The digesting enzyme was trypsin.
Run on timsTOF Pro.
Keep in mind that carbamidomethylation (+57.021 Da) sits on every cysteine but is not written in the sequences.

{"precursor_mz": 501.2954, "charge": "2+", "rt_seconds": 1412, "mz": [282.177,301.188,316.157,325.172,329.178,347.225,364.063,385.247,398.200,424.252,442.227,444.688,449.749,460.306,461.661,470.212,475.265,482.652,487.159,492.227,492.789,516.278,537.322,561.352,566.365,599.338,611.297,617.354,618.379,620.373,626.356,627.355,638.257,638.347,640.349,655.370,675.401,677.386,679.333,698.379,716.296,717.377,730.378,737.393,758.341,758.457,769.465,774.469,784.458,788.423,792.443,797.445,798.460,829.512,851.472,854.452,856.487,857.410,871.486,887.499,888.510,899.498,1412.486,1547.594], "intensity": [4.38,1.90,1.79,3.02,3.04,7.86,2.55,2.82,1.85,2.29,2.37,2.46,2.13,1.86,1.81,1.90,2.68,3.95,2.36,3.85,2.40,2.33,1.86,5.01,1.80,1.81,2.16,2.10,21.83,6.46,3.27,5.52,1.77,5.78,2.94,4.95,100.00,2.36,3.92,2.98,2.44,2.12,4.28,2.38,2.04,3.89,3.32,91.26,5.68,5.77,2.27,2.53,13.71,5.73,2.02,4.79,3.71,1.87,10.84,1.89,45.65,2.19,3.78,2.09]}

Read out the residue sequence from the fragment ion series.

The neutral mass of the precursor (m/z 501.2954, 2+) is 1000.576 Da.

y ladder, read from the C-terminal end, beginning with water plus a proton (19.018):
y ion 347.225: +328.207 = a stretch of undetermined residues
y ion 460.306: +113.081 = L/I
y ion 561.352: +101.046 = T
y ion 618.379: +57.027 = G
y ion 675.401: +57.022 = G
y ion 774.469: +99.068 = V
y ion 888.510: +114.041 = N
Spacing between the final y ion and MH+: 113.07 = L/I

Reading, N- to C-terminus: LNVGGTL[gap 328.207] (unresolved stretches are given as masses). L = Leu or Ile.

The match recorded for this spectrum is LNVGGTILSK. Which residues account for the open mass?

328.207: LSK, 328.211 by calculation
Total: 1000.592 Da calculated, 1000.576 Da from the precursor.

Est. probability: 99%
Peak assignments: 329.178 int GGTI, 347.225 y3, 460.306 y4, 492.789 precursor-17(2+), 561.352 y5, 618.379 y6, 638.347 b7-17, 655.370 b7, 675.401 y7, 774.469 y8, 871.486 y9-17, 888.510 y9